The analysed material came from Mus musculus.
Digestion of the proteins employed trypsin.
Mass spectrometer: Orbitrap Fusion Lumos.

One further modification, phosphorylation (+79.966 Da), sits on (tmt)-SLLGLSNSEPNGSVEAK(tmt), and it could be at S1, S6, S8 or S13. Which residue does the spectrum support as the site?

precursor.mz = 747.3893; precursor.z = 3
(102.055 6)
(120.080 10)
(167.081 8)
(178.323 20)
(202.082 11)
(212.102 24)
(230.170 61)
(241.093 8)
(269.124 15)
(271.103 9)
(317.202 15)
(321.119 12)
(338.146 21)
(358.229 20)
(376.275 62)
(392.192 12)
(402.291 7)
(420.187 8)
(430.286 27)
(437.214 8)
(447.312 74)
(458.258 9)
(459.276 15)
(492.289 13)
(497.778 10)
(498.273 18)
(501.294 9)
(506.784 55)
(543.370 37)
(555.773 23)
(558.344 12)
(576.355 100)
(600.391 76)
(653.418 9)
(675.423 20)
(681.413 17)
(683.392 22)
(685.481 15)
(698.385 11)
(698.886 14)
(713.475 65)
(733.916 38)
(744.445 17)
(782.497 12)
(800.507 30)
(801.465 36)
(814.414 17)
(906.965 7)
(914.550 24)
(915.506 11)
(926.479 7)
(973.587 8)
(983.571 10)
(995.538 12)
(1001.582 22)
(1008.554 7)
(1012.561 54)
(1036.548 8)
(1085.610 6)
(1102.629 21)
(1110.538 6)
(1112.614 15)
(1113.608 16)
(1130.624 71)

Answer: S13 ((tmt)-SLLGLSNSEPNGS(ph)VEAK(tmt)). The evidence from y8++ at 555.773, b8 at 1001.582 and b9 at 1130.624 fits S13 and not S8. S13, not S6, is consistent with b6 at 800.507, b7 at 914.550 and b9 at 1130.624. It is S13, and not S1, that fits b4 at 600.391, b5 at 713.475 and b9 at 1130.624.

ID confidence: very high, 99%
Peaks accounted for:
  102.055 Imm-E
  202.082 int SN
  212.102 int PN
  230.170 tag ion
  269.124 int PNG
  317.202 b1
  376.275 y1
  402.291 a2
  430.286 b2
  447.312 y2
  458.258 y7-H3PO4++
  506.784 y8-H3PO4++
  543.370 b3
  555.773 y8++
  558.344 y3-H2O
  576.355 y3
  600.391 b4
  675.423 y4
  685.481 a5
  713.475 b5
  744.445 y5-H3PO4
  782.497 b6-H2O
  800.507 b6
  801.465 y6-H3PO4
  914.550 b7
  915.506 y7-H3PO4
  973.587 a8
  983.571 b8-H2O
  1001.582 b8
  1012.561 y8-H3PO4
  1102.629 a9
  1110.538 y8
  1112.614 b9-H2O
  1113.608 b9-NH3
  1130.624 b9